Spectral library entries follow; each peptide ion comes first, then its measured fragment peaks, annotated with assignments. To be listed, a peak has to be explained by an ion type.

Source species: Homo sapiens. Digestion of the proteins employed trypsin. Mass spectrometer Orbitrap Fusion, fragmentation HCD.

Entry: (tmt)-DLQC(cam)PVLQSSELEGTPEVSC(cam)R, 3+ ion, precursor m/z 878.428
1578.705(5) = y14
1450.649(11) = y13
1363.610(7) = y12
1276.580(7) = y11
1183.630(9) = b8
1147.538(21) = y10
1055.573(32) = b7
1034.455(28) = y9
1027.576(5) = a7
1016.444(9) = y9-H2O
942.490(69) = b6
914.494(21) = a6
905.412(48) = y8
887.404(8) = y8-H2O
848.392(9) = y7
843.422(9) = b5
746.368(100) = b4
730.319(9) = y6-NH3
729.338(5) = b4-NH3
718.374(20) = a4
650.291(5) = y5
586.338(49) = b3
558.343(5) = a3
521.248(18) = y4
458.280(14) = b2
438.273(4) = PVLQ internal
430.287(4) = a2
405.153(6) = y3-NH3
357.157(6) = C(cam)PV internal
345.196(10) = b1
335.147(5) = y2
326.171(7) = PEV internal
318.122(5) = y2-NH3
310.212(4) = PVL internal
243.131(6) = EL internal
242.149(13) = LQ internal
230.169(7) = cleaved tag
227.102(17) = PE internal
225.123(4) = EL-H2O internal
217.081(6) = SE internal
216.097(5) = QS internal
215.138(5) = EL-CO internal
199.106(4) = TP internal
199.071(8) = SE-H2O internal
198.086(6) = QS-H2O internal
197.128(13) = PV internal
175.118(15) = y1
169.133(41) = PV-CO internal
133.042(13) = imm. C(cam)
Reliability: 99%

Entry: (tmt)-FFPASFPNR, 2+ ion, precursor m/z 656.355
935.471(23) = y8
926.497(9) = b6
908.488(5) = b6-H2O
898.495(12) = a6
788.403(38) = y7
779.427(22) = b5
771.376(6) = y7-NH3
761.423(9) = b5-H2O
751.433(6) = a5
692.396(12) = b4
691.352(6) = y6
647.355(4) = precursor-H2O(2+)
620.318(6) = y5
533.280(5) = y4
524.304(33) = b2
516.256(6) = y4-NH3
496.311(17) = a2
403.197(5) = FPAS internal
386.213(14) = y3
377.237(49) = b1
369.187(30) = y3-NH3
349.243(24) = a1
272.135(13) = y2-NH3
256.128(9) = PAS internal
238.118(4) = PAS-H2O internal
230.169(100) = cleaved tag
212.103(17) = PN internal
175.118(28) = y1
169.097(7) = PA internal
158.092(6) = y1-NH3
120.080(36) = imm. F
Reliability: 99%

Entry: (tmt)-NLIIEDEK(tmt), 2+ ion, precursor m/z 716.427
1088.637(9) = y7
1056.580(7) = b7
975.554(14) = y6
927.533(18) = b6
862.472(29) = y5
812.510(10) = b5
749.385(20) = y4
707.912(8) = precursor-NH3(2+)
683.463(19) = b4
620.343(16) = y3
570.380(44) = b3
542.385(8) = a3
505.317(38) = y2
487.304(4) = y2-H2O
457.297(53) = b2
429.302(21) = a2
376.275(32) = y1
344.212(45) = b1
316.218(10) = a1
230.170(100) = cleaved tag
Reliability: 99%